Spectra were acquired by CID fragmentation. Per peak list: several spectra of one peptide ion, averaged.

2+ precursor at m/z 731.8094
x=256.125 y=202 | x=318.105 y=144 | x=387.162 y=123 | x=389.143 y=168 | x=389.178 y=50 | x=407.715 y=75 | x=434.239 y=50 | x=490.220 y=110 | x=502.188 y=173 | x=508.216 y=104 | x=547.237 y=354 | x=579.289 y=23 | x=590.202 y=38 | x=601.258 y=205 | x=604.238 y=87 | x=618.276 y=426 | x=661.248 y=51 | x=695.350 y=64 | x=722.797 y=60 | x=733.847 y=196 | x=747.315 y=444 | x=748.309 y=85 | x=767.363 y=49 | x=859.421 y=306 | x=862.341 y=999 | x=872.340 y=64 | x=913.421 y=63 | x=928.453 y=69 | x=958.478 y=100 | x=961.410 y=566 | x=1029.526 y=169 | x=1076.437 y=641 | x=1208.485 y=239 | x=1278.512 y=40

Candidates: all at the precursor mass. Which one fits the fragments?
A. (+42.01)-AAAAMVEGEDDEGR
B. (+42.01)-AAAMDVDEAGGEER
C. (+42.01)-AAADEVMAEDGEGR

Selected: B, (+42.01)-AAAMDVDEAGGEER. b and y ions matched to peaks: 4 for A, 13 for B and 3 for C.

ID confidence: 0.99
Peak identities: [(490.220, "y4"), (547.237, "y5"), (618.276, "y6"), (747.315, "y7"), (862.341, "y8"), (961.410, "y9"), (1076.437, "y10"), (604.238, "y11 2+"), (1278.512, "y12"), (256.125, "b3"), (387.162, "b4"), (502.188, "b5"), (601.258, "b6"), (722.797, "parent-H2O 2+"), (318.105, "int(AMD)"), (389.143, "int(AAMD)"), (748.309, "y7 iso1")]